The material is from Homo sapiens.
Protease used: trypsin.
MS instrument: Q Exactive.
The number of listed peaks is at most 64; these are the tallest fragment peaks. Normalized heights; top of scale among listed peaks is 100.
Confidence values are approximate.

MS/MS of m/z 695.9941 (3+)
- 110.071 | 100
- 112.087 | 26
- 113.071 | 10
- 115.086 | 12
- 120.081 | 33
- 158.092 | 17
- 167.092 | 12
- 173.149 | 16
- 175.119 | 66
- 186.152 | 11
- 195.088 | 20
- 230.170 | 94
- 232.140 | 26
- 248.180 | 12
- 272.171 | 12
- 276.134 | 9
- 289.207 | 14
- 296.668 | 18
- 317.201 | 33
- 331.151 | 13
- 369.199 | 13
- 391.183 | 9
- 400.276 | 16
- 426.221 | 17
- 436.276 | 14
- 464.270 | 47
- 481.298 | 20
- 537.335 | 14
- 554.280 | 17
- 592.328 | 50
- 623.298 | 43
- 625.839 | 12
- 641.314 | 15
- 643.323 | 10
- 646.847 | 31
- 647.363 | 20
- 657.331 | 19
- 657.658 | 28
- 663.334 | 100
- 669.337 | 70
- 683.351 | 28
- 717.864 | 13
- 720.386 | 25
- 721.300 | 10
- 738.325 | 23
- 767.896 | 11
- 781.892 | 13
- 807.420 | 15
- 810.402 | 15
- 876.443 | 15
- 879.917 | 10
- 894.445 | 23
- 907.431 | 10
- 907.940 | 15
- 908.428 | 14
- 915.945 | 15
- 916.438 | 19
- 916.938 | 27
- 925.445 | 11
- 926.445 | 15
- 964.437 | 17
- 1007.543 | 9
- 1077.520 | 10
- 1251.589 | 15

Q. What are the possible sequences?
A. (tmt)-SFQQSSLSRDS(ph)QGHGR
How sure: very strong, 98%
Next best: none found

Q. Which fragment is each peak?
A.
H immonium 110.07
R-NH3 immonium 112.09
F immonium 120.08
y1-NH3+ 158.09
internal-GH-CO 167.09
y1+ 175.12
internal-GH 195.09
whole tag 230.17
y2+ 232.14
internal-FQ 276.13
a1+ 289.21
b1+ 317.20
y3+ 369.20
y4+ 426.22
a2+ 436.28
b2+ 464.27
y5+ 554.28
b3+ 592.33
y6-H3PO4+ 623.30
b9++ 625.84
precursor-H3PO4+++ 663.33
b10++ 683.35
b11-H3PO4++ 717.86
b4+ 720.39
y7-H3PO4+ 738.33
b12-H3PO4++ 781.89
b5+ 807.42
b13-H3PO4++ 810.40
b6-H2O+ 876.44
b6+ 894.45
b7+ 1007.54